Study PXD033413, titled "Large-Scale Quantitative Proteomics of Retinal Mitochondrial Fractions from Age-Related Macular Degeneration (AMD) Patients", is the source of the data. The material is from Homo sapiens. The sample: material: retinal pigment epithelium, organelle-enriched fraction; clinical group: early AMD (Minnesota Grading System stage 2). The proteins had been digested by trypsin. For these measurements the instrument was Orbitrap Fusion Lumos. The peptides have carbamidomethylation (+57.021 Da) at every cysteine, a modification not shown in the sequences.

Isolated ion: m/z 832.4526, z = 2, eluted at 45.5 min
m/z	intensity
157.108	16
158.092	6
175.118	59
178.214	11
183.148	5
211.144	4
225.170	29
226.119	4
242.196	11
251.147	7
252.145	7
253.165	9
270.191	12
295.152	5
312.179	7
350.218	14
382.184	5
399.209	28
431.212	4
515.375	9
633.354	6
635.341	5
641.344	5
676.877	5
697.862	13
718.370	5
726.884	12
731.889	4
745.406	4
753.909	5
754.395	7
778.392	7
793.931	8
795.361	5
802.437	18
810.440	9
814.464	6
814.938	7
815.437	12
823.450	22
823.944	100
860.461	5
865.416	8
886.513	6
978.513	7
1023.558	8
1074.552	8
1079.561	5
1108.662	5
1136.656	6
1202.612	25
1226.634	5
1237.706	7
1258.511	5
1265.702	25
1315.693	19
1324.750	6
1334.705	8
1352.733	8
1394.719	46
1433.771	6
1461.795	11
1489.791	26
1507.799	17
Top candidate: RLPAFTLSHLESHR
Chance of being right: 0.99
Formula: C74H118N24O20
Theoretical neutral mass: 1662.8954 Da
Mass error: -2.9 ppm
Intensity explained: 68%
Bonds covered: 12 of 13
From protein: BOS complex subunit NCLN (NCLN, Q969V3)
Position in protein: 379-392
Observed mass: 1662.891 Da
Assignments:
y(1)-18 157.108
y(1)-17 158.092
y(1) 175.118
int LP-28 183.148
int LP 211.144
a(2) 242.196
b(2)-17 253.165
b(2) 270.191
y(2)-17 295.152
y(2) 312.179
b(3)-17 350.218
y(3)-17 382.184
y(3) 399.209
b(11)^2 633.354
y(5) 641.344
b(12)^2 676.877
y(12)^2 697.862
b(13)^2 745.406
y(13)^2 754.395
y(6) 778.392
p-18^2 823.450
p-17^2 823.944
y(7) 865.416
b(8) 886.513
y(8) 978.513
y(9) 1079.561
a(10) 1108.662
b(10) 1136.656
y(10) 1226.634
a(11) 1237.706
b(11) 1265.702
b(12)-18 1334.705
b(12) 1352.733
y(12) 1394.719
a(13) 1461.795
b(13) 1489.791
y(13) 1507.799